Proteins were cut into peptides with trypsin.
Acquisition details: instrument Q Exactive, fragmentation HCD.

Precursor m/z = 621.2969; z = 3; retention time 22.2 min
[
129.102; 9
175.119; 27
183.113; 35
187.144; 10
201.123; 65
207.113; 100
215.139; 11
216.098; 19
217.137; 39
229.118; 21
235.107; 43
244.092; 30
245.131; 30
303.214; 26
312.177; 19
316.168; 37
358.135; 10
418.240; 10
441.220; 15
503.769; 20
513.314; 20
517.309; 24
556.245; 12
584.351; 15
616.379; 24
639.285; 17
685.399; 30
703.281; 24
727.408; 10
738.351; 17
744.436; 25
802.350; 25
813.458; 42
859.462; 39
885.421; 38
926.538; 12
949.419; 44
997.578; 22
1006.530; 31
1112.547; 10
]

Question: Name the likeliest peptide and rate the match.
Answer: EVLTNENIFVM[+15.9949]DEHR, secure, 99%

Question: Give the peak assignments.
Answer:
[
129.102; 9 [n/a]
175.119; 27 [y1]
183.113; 35 [n/a]
187.144; 10 [n/a]
201.123; 65 [a2]
207.113; 100 [n/a]
215.139; 11 [n/a]
216.098; 19 [n/a]
217.137; 39 [n/a]
229.118; 21 [b2]
235.107; 43 [n/a]
244.092; 30 [n/a]
245.131; 30 [n/a]
303.214; 26 [n/a]
312.177; 19 [y2]
316.168; 37 [n/a]
358.135; 10 [internal-NEN]
418.240; 10 [n/a]
441.220; 15 [y3]
503.769; 20 [n/a]
513.314; 20 [n/a]
517.309; 24 [n/a]
556.245; 12 [y4]
584.351; 15 [n/a]
616.379; 24 [n/a]
639.285; 17 [y5-CH4SO]
685.399; 30 [n/a]
703.281; 24 [y5]
727.408; 10 [n/a]
738.351; 17 [y6-CH4SO]
744.436; 25 [n/a]
802.350; 25 [y6]
813.458; 42 [n/a]
859.462; 39 [n/a]
885.421; 38 [y7-CH4SO]
926.538; 12 [n/a]
949.419; 44 [y7]
997.578; 22 [n/a]
1006.530; 31 [n/a]
1112.547; 10 [y9-CH4SO]
]

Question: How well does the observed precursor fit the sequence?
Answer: The m/z should be 621.2965 in theory, so the error is +0.7 ppm.

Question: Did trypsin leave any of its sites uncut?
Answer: Missed sites: 0.

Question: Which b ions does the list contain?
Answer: b2.